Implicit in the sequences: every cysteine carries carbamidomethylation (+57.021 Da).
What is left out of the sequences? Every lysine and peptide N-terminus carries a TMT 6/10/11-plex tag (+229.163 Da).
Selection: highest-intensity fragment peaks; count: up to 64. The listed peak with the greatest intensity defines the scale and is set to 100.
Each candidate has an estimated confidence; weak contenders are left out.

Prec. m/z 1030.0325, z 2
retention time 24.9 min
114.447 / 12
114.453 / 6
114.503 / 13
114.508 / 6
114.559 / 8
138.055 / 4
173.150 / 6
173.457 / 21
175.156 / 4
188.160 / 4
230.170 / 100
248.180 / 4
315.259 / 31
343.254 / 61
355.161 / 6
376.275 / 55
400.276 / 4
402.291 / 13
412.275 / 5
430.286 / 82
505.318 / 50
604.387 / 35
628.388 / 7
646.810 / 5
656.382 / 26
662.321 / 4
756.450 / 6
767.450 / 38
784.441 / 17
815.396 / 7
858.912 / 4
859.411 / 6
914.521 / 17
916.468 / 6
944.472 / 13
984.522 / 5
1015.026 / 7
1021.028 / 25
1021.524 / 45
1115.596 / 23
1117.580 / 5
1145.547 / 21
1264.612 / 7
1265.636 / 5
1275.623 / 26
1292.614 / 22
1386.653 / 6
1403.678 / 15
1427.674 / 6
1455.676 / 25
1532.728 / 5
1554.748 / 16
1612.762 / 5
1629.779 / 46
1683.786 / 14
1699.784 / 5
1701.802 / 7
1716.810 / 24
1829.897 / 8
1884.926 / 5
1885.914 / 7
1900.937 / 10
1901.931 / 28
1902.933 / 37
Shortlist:
#1 LSPEQCSNFYVEK - 99%
PTMs: only the fixed ones
Chemical formula: C86[13C]8H145N19[15N]2O28S
Error: +0.3 ppm
Intensity explained: 80%
Bond coverage: 11 of 12
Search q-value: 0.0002
Protein's organism: Homo sapiens
Precursor neutral mass: 2058.050 Da
Order not fixed by the main ion series: S7-N8
Annotated peaks:
230.170,tag ion
315.259,a1
343.254,b1
355.161,int PEQ
376.275,y1
402.291,a2
412.275,b2-H2O
430.286,b2
505.318,y2
604.387,y3
628.388,a4
656.382,b4
756.450,a5
767.450,y4
784.441,b5
815.396,y11 2+
858.912,y12 2+
859.411,y12 2+ isotope
914.521,y5
944.472,b6
1021.028,parent-H2O 2+
1021.524,parent-NH3 2+
1115.596,y7
1145.547,b8
1264.612,a9
1275.623,y8
1292.614,b9
1386.653,y9-NH3
1403.678,y9
1427.674,a10
1455.676,b10
1532.728,y10
1554.748,b11
1612.762,y11-NH3
1629.779,y11
1683.786,b12
1699.784,y12-NH3
1716.810,y12

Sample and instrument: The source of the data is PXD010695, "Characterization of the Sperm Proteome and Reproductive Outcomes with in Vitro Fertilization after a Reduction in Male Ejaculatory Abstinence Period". Material from Homo sapiens was analysed. Sample conditions: material: sperm from semen; clinical group: normal. For digestion, trypsin was used. Data were collected with HCD fragmentation on Orbitrap Fusion.